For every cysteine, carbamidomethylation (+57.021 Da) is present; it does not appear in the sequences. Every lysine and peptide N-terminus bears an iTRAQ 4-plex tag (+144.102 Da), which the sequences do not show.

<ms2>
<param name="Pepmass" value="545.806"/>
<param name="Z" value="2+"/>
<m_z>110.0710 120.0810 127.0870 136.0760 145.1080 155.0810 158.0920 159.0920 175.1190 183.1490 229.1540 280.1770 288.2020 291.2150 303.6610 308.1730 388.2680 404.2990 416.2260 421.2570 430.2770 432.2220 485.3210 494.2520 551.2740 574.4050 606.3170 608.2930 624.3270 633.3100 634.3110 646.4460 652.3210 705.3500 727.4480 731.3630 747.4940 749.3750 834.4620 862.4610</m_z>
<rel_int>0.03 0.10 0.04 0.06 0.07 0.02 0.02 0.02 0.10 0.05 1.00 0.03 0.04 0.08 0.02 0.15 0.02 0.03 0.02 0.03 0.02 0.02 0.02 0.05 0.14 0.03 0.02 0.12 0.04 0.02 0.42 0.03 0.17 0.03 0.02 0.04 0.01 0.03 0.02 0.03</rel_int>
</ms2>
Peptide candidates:
* YWGTPIPL (highly likely, 95%)
Matched intensity: 71%; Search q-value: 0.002; Precursor neutral mass: 1089.597 Da; Order not fixed by the main ion series: P7-L8
Peak assignments: 229.1540 is y(2), 308.1730 is b(1), 494.2520 is b(2), 551.2740 is b(3), 652.3210 is b(4), 749.3750 is b(5), 862.4610 is b(6), 634.3110 is b(4)-H2O, 731.3630 is b(5)-H2O, 280.1770 is a(1), 624.3270 is a(4), 834.4620 is a(6), 136.0760 is imm(Y), 159.0920 is imm(W), 145.1080 is cleaved tag

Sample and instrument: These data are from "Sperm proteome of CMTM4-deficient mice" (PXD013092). Organism of origin: Mus musculus. Pooled sperm proteins reduced with DTT, alkylated with iodoacetamide, trypsin digested overnight, iTRAQ labelled; analysed on a Q Exactive. Sample conditions: material: sperm; itraq mix: Cmtm4 knockout and wild type. Protease for the digest: trypsin. These spectra were measured on Q Exactive.